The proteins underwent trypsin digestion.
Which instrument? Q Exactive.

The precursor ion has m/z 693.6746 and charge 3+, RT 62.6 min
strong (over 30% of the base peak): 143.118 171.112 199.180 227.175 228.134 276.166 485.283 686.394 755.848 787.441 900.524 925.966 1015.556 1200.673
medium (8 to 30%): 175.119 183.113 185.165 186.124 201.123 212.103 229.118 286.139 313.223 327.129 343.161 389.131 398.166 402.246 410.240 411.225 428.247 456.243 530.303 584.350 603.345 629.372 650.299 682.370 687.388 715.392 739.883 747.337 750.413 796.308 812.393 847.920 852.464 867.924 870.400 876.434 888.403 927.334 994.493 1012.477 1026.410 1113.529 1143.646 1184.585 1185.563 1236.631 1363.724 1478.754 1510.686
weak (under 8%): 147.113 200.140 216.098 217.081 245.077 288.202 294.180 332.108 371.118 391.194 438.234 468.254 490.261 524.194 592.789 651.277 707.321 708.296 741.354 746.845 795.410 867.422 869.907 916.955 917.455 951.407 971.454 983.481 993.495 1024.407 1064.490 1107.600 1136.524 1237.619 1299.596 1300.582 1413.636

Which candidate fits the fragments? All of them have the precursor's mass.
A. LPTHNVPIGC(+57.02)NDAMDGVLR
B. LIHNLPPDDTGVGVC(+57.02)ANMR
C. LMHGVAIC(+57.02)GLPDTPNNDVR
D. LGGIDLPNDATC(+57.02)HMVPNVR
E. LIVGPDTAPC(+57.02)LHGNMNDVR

D, LGGIDLPNDATC(+57.02)HMVPNVR. b and y ions that find a matching peak: 4 for A, 5 for B, 2 for C, 18 for D and 3 for E.

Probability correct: 99%
Peak assignments:
- a2+, 143.12
- b2+, 171.11
- y1+, 175.12
- a3+, 200.14
- b3+, 228.13
- internal GID, 286.14
- internal PND, 327.13
- internal GGID, 343.16
- internal PNDA, 398.17
- internal VPNV, 410.24
- a5+, 428.25
- b5-H2O+, 438.23
- b5+, 456.24
- y4-NH3+, 468.25
- y4+, 485.28
- y5+, 584.35
- y10++, 592.79
- y11++, 650.30
- y12++, 707.32
- y6+, 715.39
- y13-H2O++, 746.85
- y13-NH3++, 747.34
- y13++, 755.85
- y14++, 812.39
- y15++, 869.91
- y8+, 1012.48
- y9+, 1113.53
- y11+, 1299.60
- y12+, 1413.64
- y13+, 1510.69
Looks chimeric with: LLVGSEDYGKDLTGVQNLR/3 at m/z 693.04, with b2+ 227.18, y2+ 288.20, y3+ 402.25, y4+ 530.30, y5+ 629.37, y6+ 686.39, y7+ 787.44, y8+ 900.52, y9+ 1015.56, y10+ 1143.65, y11+ 1200.67, y12+ 1363.72, y13+ 1478.75